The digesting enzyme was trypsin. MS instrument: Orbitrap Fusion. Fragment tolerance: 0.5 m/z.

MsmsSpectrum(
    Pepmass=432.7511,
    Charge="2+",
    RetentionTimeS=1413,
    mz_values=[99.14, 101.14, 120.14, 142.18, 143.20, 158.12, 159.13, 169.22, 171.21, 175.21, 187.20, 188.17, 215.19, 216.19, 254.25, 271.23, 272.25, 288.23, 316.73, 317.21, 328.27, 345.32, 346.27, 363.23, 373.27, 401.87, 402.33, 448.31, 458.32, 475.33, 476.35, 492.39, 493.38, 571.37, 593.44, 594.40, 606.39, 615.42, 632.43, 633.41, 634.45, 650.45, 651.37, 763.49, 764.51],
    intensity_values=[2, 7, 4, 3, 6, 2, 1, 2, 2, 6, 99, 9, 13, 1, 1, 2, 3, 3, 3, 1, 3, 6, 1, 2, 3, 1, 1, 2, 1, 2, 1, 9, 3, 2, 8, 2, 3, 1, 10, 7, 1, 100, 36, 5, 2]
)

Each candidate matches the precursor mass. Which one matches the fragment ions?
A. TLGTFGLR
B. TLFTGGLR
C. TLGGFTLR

A. Counting the matched b and y ions gives 10 for A, 7 for B and 8 for C.

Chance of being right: 99%
Fragment ions:
120.14	immonium F
158.12	y1-NH3
175.21	y1
187.20	a2
215.19	b2
272.25	b3
288.23	y2
328.27	y3-NH3
345.32	y3
373.27	b4
475.33	y4-NH3
492.39	y4
493.38	y4 13C
593.44	y5
594.40	y5 13C
632.43	y6-H2O
650.45	y6
651.37	y6 13C
763.49	y7
764.51	y7 13C